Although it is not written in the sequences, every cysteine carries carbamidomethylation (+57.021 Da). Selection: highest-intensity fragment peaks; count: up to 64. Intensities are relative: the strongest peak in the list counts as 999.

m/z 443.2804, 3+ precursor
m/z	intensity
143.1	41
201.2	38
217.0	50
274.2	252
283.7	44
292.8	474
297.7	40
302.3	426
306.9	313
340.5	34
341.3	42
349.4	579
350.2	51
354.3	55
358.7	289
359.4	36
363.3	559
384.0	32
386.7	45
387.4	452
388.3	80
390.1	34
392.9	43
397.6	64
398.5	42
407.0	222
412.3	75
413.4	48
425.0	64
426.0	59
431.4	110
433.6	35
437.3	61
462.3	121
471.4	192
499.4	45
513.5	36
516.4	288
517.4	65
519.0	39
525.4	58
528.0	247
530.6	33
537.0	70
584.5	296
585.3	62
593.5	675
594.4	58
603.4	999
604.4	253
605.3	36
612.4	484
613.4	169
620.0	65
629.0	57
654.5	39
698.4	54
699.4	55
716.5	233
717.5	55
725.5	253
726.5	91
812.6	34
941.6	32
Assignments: 274.2 = y2 +VR, 387.4 = y3 +L, 516.4 = y4 +E, 603.4 = y5 +S, 302.3 = y5 2+, 716.5 = y6 +L, 358.7 = y6 2+, 537.0 = y9 2+ +RSI, 593.5 = y10 2+ +L, 629.0 = y11 2+ +A, 143.1 = b2 +AA, 412.3 = b4 +LR, 499.4 = b5 +S, 612.4 = b6 +I, 306.9 = b6 2+, 725.5 = b7 +L, 363.3 = b7 2+, 812.6 = b8 +S, 407.0 = b8 2+, 941.6 = b9 +E, 471.4 = b9 2+, 699.4 = y6-NH3, 462.3 = b9-H2O 2+, 528.0 = b10 2+ or y9-H2O 2+, 584.5 = y10-H2O 2+ or a6, 388.3 = y3 13C, 517.4 = y4 13C, 604.4 = y5 13C, 613.4 = b6 13C, 717.5 = y6 13C, 726.5 = b7 13C
Plausible peptides:
  AALRSILSELVR	very strong
Elemental formula: C58H106N18O17 | Precursor mass error: +15.8 ppm | Intensity explained: 74% | Cleavages seen: 10 of 11 | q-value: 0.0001

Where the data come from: Sample details: organism: Azotobacter chroococcum; strain: NCIMB 8003; material: cells. Cleavage enzyme: trypsin. Measured on Orbitrap Fusion (CID). Fragments were measured at unit resolution, so match them within 0.5 m/z.